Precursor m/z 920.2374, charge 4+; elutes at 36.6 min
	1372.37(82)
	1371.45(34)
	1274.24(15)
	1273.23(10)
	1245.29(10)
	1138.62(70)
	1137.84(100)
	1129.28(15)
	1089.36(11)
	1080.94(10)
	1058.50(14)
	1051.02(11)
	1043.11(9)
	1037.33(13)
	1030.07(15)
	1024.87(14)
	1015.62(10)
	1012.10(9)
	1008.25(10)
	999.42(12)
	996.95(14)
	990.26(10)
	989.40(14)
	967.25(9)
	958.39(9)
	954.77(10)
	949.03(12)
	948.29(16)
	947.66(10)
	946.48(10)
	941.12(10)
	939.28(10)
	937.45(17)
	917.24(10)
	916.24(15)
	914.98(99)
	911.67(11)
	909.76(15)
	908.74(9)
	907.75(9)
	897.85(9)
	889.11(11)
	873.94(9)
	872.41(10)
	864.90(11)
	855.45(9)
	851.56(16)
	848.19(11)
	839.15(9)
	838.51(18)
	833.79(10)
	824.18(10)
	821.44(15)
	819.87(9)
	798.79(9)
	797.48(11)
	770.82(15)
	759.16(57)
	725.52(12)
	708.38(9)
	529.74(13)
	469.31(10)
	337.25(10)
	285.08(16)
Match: AQIQIGNIVPVGTLPEGTTIC(cam)NVEN(deam)KSGDRGVIAR, very low, 30% / AQIQIGNIVPVGTLPEGTTIC(cam)N(deam)VENKSGDRGVIAR, very low, 25%
The peaks do not settle the modification site.
Fragment assignments under the best match:
mz,ion
1137.84,y21++
759.16,y21+++
1371.45,y26++
838.51,b8 or y15++
937.45,b9
285.08,a3
821.44,b8-NH3
1058.50,y10
1024.87,y19++
529.74,y10++
1089.36,y20++
947.66,y27+++
1273.23,y24++
708.38,b7-NH3

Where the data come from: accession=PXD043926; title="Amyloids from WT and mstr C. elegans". Taxon: Caenorhabditis elegans. Recorded for this sample: strain: N2; genotype: wild type; material: whole worms; time: young adult; extract: amyloid enrichment (water-recovered, NaCl-precipitated insoluble fraction). Peptides were generated by digestion with trypsin. Fragmentation was carried out by HCD, with Orbitrap Fusion Lumos as the instrument. The fragment scans are low resolution (about ±0.5 m/z).